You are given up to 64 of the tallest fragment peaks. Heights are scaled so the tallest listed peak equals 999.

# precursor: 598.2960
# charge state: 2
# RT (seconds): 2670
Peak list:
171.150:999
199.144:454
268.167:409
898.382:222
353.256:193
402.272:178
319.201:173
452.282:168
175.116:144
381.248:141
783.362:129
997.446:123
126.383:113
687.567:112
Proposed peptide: VVVDGDYEATK
Probability: 0.90
Other possibilities: -
Modified residues: none
Monoisotopic mass: 1194.5768 Da
Mass error: +0.5 ppm
Explained intensity: 59%
Bond coverage: 4 of 10
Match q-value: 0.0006
From protein: 4-hydroxy-tetrahydrodipicolinate synthase (dapA, Q04KR9)
Protein positions: 290-300
Taxon: Streptococcus pneumoniae
Neutral mass: 1194.577 Da
Fragment ions: 171.150 a2; 199.144 b2; 319.201 y3; 783.362 y7; 898.382 y8; 997.446 y9

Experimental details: Organisms in this study: Streptococcus pneumoniae TIGR4 and Streptococcus pneumoniae D39. The sample: strain: D39; genotype: wild type; material: cell lysate; extract: size-exclusion fractions 4-5, >10 kDa, SDS-PAGE band. Protein cleavage by trypsin. Precursors were fragmented using HCD; instrument: Q Exactive HF.